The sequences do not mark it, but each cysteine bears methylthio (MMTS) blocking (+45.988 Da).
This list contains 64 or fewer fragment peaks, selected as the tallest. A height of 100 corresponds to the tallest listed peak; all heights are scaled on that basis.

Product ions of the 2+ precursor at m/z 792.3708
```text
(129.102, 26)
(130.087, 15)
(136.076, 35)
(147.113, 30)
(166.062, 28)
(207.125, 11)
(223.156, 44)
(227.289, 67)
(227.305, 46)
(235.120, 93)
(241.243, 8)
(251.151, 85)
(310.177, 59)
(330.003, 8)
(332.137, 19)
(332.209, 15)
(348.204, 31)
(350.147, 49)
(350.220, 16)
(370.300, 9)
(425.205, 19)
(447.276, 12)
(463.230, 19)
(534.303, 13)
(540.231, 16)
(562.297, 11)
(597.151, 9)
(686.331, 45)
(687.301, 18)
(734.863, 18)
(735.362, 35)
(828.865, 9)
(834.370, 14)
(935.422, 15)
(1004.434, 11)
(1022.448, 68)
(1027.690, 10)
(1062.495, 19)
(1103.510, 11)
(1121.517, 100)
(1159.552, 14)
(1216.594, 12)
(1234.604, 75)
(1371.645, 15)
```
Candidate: DPHLVSTFFDDYK (confidence 99%)
Molecular formula: C74H102N16O23; Cleavages seen: 12 of 12; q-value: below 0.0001
Peak annotations:
ion	m/z
y1	147.113
y2	310.177
y3	425.205
y4	540.231
y5	687.301
y6	834.370
y7	935.422
y8	1022.448
y9	1121.517
y10	1234.604
y11^2	686.331
y12^2	734.863
b3	350.147
b4	463.230
b5	562.297
b10	1159.552
y1-18	129.102
y1-17	130.087
y8-18	1004.434
y9-18	1103.510
y10-18	1216.594
b3-18	332.137
a5	534.303
internal-PH-28	207.125
internal-HL-28	223.156
internal-PH	235.120
internal-HL	251.151
internal-PHL	348.204
internal-HLV	350.220
internal-PHLV	447.276
Imm-Y	136.076

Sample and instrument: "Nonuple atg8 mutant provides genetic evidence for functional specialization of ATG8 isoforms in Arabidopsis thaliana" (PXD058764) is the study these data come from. The biological material was derived from Arabidopsis thaliana. Sample details: strain: Col-0; material: seedlings, 7-day-old; extract: streptavidin pull-down of biotinylated proteins, on-bead trypsin digest. Digestion enzyme: trypsin. Instrument: Orbitrap Exploris 480, HCD.